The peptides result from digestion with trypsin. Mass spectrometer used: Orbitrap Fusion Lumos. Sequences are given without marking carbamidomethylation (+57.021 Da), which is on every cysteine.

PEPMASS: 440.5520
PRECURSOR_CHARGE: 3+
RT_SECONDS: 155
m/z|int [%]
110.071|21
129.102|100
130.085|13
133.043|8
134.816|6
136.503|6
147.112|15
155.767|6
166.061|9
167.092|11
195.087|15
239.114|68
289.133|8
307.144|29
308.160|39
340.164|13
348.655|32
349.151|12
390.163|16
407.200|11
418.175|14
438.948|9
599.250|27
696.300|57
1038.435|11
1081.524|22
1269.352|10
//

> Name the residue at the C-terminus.
Lysine, i.e. K.

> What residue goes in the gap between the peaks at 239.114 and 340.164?
Difference 101.050, in line with threonine (T) (residue mass 101.048).

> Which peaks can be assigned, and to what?
y1-H2O at 129.102, b2 at 239.114, y5 at 696.300, y5²⁺ at 348.655, y2 at 307.144, y4 at 599.250, y9 at 1081.524, immonium H at 110.071, internal PYE at 390.163, y1 at 147.112, y3-H2O at 418.175, b3 at 340.164, y1-NH3 at 130.085, y2-H2O at 289.133, immonium C(cam) at 133.043

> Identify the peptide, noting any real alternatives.
#1 THTGVKPYECK - 0.99

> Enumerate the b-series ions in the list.
b2 and b3.

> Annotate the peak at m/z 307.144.
m/z 307.144, ion y2, the last 2 residues (CK), charge 1+.